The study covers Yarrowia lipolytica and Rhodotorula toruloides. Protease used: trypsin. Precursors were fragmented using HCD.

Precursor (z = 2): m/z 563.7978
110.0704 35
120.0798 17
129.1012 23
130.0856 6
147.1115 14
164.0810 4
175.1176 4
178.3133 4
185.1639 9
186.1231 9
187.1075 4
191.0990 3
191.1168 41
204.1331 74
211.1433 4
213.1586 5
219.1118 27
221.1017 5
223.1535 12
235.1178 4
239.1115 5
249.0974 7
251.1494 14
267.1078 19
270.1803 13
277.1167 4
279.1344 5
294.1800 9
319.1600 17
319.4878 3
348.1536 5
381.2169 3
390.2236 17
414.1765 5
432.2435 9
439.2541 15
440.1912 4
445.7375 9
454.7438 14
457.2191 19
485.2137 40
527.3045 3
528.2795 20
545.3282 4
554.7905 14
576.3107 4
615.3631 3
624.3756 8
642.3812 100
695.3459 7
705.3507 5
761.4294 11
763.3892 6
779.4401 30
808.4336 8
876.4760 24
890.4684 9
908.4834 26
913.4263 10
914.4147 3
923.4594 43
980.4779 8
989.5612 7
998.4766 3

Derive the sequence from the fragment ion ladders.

The neutral mass is 1125.581 Da for the 2+ precursor at m/z 563.7978.

Start at 19.018 (water plus a proton) and follow the y series from the C-terminus:
y1 147.1115: +128.0937 = K
y2 204.1331: +57.0216 = G
y3 319.1600: +115.0269 = D
y4 432.2435: +113.0835 = L/I
y5 545.3282: +113.0847 = L/I
y6 642.3812: +97.0530 = P
y7 779.4401: +137.0589 = H
y8 908.4834: +129.0433 = E
How far from the last y ion to MH+? 218.10 = maybe A + F; order not shown

b fragments, read from the N-terminus, starting with one proton (1.007):
b2 219.1118: +218.1045 = maybe A + F; order not shown
b3 348.1536: +129.0418 = E
b4 485.2137: +137.0601 = H
b6 695.3459: +210.1322 = maybe L/I + P; order not shown
b7 808.4336: +113.0877 = L/I
b8 923.4594: +115.0258 = D
b9 980.4779: +57.0185 = G
Difference between MH+ less water and the last b ion: 128.10 = K

What the steps support is [gap 218.1045]EHPLLDGK; they leave the rest open. L = Leu or Ile.

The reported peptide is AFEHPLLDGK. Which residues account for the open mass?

218.1045 Da is AF, whose residues add up to 218.106.
The whole peptide comes to 1125.582 Da, against 1125.581 measured.

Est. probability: 0.99
Annotation:
imm H 110.0704
imm F 120.0798
y1-H2O 129.1012
y1-NH3 130.0856
y1 147.1115
y2-H2O 186.1231
y2-NH3 187.1075
a2 191.1168
y2 204.1331
internal PL 211.1433
b2 219.1118
internal HP 235.1178
internal EH-CO 239.1115
internal EH-H2O 249.0974
internal EH 267.1078
internal FE 277.1167
y3 319.1600
b3 348.1536
y7-H2O++ 381.2169
y7++ 390.2236
internal FEH 414.1765
y4 432.2435
internal PLLD 439.2541
y8-H2O++ 445.7375
y8++ 454.7438
a4 457.2191
b4 485.2137
y9++ 528.2795
y5 545.3282
prec-H2O++ 554.7905
y6-H2O 624.3756
y6 642.3812
b6 695.3459
y7-H2O 761.4294
y7 779.4401
b7 808.4336
y8-H2O 890.4684
y8 908.4834
b8 923.4594
b9 980.4779